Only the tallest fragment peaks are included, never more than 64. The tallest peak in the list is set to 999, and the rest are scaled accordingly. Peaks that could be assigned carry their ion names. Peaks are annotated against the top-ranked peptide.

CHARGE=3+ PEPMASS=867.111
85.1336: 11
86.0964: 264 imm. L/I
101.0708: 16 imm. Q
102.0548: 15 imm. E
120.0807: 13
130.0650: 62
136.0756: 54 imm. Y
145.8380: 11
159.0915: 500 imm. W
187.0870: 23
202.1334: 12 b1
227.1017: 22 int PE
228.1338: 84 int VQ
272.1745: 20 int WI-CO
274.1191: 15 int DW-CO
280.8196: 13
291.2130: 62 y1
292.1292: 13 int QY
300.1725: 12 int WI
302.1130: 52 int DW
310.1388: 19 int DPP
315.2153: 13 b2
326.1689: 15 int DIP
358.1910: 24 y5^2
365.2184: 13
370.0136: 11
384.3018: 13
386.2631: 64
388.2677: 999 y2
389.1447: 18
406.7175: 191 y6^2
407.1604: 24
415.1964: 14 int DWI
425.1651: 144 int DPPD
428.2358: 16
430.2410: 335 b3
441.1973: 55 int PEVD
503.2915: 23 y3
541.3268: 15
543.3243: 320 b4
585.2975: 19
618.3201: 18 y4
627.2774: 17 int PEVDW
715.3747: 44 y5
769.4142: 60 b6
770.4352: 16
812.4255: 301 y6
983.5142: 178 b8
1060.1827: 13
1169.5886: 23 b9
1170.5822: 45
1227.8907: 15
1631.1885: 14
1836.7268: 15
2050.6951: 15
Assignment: (itraq4)-GLDIPEVDWIVQYDPPDDPK(itraq4) (0.99)
Chemical formula: C114[13C]6H179N25[15N]2O37
Monoisotopic mass: 2598.3097 Da
Explained intensity: 90%
Bonds covered: 13 of 19
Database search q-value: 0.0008
Precursor neutral mass: 2598.311 Da
Residues the ladder does not order: P5-E6, V7-D8, I10-D14

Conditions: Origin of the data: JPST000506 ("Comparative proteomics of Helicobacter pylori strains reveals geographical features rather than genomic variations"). Recorded for this sample: organism: Helicobacter pylori. For digestion, trypsin was used.